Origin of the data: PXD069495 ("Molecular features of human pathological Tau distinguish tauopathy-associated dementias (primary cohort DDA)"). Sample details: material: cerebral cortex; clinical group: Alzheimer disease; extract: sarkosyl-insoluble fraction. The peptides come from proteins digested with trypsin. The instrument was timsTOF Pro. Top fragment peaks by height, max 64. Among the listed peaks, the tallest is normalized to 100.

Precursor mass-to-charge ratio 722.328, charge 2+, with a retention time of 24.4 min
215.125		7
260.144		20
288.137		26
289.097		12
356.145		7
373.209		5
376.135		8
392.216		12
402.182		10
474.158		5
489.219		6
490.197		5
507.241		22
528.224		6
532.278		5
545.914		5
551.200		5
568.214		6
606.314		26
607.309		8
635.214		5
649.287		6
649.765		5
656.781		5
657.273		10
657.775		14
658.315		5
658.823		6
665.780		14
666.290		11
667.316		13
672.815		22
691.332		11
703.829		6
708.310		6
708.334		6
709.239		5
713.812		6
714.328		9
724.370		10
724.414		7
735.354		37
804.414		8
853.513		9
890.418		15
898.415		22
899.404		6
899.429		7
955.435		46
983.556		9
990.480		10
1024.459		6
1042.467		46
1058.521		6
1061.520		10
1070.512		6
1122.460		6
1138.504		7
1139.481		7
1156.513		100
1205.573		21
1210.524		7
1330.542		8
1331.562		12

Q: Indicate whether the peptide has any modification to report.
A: Yes, specifically propionamide on C2.

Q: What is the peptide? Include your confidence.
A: IC(pam)NSGYEVDSTGK 0.99

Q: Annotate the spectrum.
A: 260.144: a(2); 288.137: b(2); 289.097: int. C(pam)N; 392.216: y(4); 402.182: b(3); 489.219: b(4); 507.241: y(5); 528.224: b(5)-H2O; 606.314: y(6); 656.781: y(12)-H2O++; 657.273: y(12)-NH3++; 657.775: y(12)-NH3++ isotope; 665.780: y(12)++; 713.812: p-NH3++; 735.354: y(7); 898.415: y(8); 955.435: y(9); 1024.459: y(10)-H2O; 1042.467: y(10); 1122.460: b(10)-NH3; 1138.504: y(11)-H2O; 1139.481: b(10); 1156.513: y(11); 1330.542: y(12)

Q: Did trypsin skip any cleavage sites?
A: No site was missed.

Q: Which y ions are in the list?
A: y4, y5, y6, y7, y8, y9, y10, y11 and y12.

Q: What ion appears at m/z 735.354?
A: m/z 735.354 is labelled y(7), which refers to the last 7 residues (EVDSTGK), charge 1+.